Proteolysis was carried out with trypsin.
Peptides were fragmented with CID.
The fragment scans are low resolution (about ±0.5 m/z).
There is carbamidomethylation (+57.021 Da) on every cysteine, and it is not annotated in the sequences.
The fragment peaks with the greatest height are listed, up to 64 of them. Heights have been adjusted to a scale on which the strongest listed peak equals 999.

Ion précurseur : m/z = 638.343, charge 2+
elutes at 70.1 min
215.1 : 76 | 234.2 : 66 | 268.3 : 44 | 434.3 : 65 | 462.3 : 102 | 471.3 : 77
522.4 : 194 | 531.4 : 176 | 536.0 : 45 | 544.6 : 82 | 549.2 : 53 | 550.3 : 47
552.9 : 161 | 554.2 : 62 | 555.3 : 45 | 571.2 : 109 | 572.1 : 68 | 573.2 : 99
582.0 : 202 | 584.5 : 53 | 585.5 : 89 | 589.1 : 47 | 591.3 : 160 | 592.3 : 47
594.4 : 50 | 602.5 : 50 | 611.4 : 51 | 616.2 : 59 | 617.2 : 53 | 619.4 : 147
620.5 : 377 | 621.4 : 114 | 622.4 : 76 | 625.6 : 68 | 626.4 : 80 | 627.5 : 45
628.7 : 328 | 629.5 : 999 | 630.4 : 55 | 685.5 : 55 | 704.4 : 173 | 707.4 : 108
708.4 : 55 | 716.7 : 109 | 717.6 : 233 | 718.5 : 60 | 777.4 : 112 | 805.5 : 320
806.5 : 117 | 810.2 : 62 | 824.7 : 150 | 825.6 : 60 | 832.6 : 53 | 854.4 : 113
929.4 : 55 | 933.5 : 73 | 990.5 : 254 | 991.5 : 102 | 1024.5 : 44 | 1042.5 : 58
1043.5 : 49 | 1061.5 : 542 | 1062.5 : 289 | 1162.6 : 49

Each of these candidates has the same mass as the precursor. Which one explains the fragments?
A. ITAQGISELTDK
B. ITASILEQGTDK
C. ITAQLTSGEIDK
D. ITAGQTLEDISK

D; ITAGQTLEDISK. Compare the matched b and y ions: 9 for A, 6 for B, 7 for C and 17 for D.

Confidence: 99%
Fragment assignments:
215.1,b2
234.2,y2
268.3,b3-H2O
462.3,y4
471.3,b5
522.4,y10-H2O(2+)
531.4,y10(2+)
554.2,b6-H2O
582.0,y11(2+)
591.3,y5
592.3,y5 M+1
629.5,precursor-H2O(2+)
685.5,b7
704.4,y6
805.5,y7
806.5,y7 M+1
929.4,b9
933.5,y8
990.5,y9
991.5,y9 M+1
1024.5,b10-H2O
1042.5,b10
1061.5,y10
1062.5,y10 M+1
1162.6,y11